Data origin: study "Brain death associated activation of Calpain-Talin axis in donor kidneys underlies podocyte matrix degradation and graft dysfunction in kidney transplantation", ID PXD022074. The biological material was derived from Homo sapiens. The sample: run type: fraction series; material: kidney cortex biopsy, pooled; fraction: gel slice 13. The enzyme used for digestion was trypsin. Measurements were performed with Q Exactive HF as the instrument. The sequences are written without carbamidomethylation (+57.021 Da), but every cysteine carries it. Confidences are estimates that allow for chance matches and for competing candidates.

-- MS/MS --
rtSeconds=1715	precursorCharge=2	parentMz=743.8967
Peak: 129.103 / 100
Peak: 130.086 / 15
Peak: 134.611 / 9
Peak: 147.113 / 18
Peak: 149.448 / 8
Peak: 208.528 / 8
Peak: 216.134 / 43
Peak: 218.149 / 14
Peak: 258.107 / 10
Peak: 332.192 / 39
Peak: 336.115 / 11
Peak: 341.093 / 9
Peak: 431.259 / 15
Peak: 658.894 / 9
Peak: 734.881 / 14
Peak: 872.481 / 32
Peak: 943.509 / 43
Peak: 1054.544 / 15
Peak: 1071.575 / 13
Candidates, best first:
* EASKQADVNLVNAK | 0.99
PTMs: none | Error: +0.1 ppm | From protein: D-3-phosphoglycerate dehydrogenase (PHGDH, O43175) | Species: Homo sapiens | Residues whose order the peaks leave open: E1-K4, D7-L10
Peak assignments:
m/z 129.103: y1-H2O
m/z 130.086: y1-NH3
m/z 147.113: y1
m/z 216.134: internal-SK
m/z 218.149: y2
m/z 332.192: y3
m/z 431.259: y4
m/z 872.481: y8
m/z 943.509: y9
m/z 1054.544: y10-NH3
m/z 1071.575: y10